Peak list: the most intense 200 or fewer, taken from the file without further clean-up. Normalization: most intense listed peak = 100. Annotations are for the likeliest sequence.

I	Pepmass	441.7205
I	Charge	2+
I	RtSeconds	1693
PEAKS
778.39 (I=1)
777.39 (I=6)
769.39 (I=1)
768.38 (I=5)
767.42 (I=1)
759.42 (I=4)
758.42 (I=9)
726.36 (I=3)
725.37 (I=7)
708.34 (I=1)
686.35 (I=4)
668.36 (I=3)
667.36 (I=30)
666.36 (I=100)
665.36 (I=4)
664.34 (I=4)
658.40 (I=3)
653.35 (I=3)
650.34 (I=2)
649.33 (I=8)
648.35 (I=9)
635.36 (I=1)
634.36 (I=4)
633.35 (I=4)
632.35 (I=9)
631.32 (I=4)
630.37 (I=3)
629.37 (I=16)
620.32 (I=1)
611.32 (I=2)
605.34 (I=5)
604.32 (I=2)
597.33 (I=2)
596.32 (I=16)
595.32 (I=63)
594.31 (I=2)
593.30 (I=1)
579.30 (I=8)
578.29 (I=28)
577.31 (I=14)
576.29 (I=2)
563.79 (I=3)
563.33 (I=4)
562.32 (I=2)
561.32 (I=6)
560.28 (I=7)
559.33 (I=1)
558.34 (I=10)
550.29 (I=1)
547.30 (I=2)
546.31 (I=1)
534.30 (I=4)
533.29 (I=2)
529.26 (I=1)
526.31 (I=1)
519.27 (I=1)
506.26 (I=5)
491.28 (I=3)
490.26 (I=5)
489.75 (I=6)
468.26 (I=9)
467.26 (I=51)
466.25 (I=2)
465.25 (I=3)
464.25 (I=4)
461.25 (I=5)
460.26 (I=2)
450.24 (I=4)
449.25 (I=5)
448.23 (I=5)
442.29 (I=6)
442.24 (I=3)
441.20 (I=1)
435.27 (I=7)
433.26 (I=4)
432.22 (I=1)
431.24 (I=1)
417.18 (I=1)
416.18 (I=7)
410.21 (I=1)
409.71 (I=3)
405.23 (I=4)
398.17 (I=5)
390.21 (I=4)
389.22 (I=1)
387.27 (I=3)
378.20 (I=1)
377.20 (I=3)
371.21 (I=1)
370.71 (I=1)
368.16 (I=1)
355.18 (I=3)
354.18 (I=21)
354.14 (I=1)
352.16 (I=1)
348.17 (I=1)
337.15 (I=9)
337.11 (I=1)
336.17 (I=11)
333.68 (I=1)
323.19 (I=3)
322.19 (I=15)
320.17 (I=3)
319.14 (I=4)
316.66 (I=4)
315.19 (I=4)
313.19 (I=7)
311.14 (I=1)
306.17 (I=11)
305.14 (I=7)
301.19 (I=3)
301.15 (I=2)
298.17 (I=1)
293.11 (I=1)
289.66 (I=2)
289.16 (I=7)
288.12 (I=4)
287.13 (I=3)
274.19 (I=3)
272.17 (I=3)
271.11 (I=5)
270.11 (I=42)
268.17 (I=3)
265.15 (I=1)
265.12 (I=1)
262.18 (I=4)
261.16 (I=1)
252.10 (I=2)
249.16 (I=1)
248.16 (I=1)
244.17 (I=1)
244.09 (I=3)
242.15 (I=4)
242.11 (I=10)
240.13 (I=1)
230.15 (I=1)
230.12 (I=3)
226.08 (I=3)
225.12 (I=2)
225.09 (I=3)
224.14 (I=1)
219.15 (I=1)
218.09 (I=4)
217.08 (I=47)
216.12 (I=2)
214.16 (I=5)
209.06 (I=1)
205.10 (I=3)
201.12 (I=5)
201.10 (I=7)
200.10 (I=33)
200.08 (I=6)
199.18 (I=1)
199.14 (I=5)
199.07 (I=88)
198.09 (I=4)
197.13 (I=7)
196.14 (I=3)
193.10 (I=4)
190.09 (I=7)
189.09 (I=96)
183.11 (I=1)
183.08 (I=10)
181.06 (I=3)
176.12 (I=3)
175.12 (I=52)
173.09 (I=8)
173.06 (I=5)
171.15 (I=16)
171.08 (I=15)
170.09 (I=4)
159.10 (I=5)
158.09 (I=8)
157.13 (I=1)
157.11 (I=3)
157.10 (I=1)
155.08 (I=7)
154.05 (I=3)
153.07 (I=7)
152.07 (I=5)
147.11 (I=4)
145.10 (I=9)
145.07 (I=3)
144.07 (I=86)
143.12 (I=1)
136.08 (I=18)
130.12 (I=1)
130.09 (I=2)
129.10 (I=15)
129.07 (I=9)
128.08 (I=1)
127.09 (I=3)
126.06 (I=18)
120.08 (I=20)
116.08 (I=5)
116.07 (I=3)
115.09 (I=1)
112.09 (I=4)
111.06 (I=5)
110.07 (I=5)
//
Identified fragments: y1 +R 175.12, y4 +EKY 595.32, y4^2+ 298.17, y5 +A 666.36, y5^2+ 333.68, b2 +N(+0.98)T 217.08, b3 +A 288.12, y1-18 157.11, y1-17 158.09, y2-18 320.17, y3-17 449.25, y4-18 577.31, y4-17 578.29, y4-18^2+ 289.16, y5-18 648.35, y5-17 649.33, b2-18 199.07, b3-18 270.11, a2 189.09, int. TA-28 145.10, int. TA-18 155.08, int. TA 173.09, immonium R-17 112.09, immonium Y 136.08, y1 13C 176.12, a2 13C 190.09, b2-18 13C 200.08, b2 13C 218.09, b3-18 13C 271.11, y4-18^2+ 13C 289.66, y4-17 13C 579.30, y4 13C 596.32, y4 13C2 597.33, y5-17 13C 650.34, y5 13C 667.36, y5 13C2 668.36
Sequence: N(+0.98)TAEKYR
Conf.: 80%

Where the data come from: The sample is from Homo sapiens. Protease: trypsin. The data were collected using HCD fragmentation.